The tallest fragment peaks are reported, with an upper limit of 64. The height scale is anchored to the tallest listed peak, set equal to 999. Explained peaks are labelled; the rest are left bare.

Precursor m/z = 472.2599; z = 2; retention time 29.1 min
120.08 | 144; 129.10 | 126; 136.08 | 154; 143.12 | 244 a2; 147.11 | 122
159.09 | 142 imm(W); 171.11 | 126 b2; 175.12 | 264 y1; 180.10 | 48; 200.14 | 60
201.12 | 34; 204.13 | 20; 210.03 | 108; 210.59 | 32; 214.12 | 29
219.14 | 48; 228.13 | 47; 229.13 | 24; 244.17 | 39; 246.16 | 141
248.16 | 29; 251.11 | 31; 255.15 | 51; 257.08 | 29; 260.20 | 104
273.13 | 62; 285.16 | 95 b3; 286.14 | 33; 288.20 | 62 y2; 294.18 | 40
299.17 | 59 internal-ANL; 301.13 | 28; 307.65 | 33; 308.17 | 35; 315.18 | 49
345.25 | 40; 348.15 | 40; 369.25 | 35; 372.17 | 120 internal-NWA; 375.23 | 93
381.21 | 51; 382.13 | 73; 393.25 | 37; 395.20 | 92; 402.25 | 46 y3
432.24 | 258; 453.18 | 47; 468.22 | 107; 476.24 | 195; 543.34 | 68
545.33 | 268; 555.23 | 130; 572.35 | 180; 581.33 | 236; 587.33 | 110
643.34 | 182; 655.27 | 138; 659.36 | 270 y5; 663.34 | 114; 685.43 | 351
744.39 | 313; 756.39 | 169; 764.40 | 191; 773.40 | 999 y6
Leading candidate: AVNWANLR
Certainty: strong, 95%
Modified residues: none; Calculated mass: 942.5035 Da; Share of listed intensity explained: 32%; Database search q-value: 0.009; Observed mass: 942.505 Da; Residues the ladder does not order: A1-V2, W4-A5

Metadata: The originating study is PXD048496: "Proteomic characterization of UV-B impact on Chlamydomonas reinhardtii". The sample was taken from Chlamydomonas reinhardtii. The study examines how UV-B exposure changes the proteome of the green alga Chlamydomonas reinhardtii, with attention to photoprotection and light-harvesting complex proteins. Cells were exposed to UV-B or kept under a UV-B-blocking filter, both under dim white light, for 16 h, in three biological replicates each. Sample details: material: cells, membrane-enriched pellet; treatment: UV-B; time: 16 h; medium: High Salt Medium. Proteolysis: trypsin. Spectra were acquired on Q Exactive HF.